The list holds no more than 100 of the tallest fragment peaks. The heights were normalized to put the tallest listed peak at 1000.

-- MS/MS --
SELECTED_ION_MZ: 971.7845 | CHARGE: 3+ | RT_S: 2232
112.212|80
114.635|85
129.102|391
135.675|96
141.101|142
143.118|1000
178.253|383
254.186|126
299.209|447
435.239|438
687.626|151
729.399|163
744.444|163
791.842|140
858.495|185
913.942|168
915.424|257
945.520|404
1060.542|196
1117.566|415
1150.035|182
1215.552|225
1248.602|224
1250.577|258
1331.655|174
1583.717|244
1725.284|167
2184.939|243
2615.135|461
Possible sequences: {"IK(cam)DAMIC(cam)AGASGVSSC(cam)MGDSGGPLVC(cam)KK": "less likely"}
Observed mass: 2912.332 Da
Annotation: 435.239 [y3], 744.444 [y6], 858.495 [y8], 945.520 [y9], 1060.542 [y10], 1117.566 [y11], 1248.602 [y12], 791.842 [y15^2], 2184.939 [y22], 1250.577 [y25^2], 2615.135 [y26], 299.209 [b2], 729.399 [b6], 1331.655 [b13], 129.102 [y1-H2O], 141.101 [b2-H2O^2], 1215.552 [b12-NH3]

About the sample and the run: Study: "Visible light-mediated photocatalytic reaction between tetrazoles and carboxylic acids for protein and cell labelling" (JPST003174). Protease: trypsin. Fragmentation by HCD.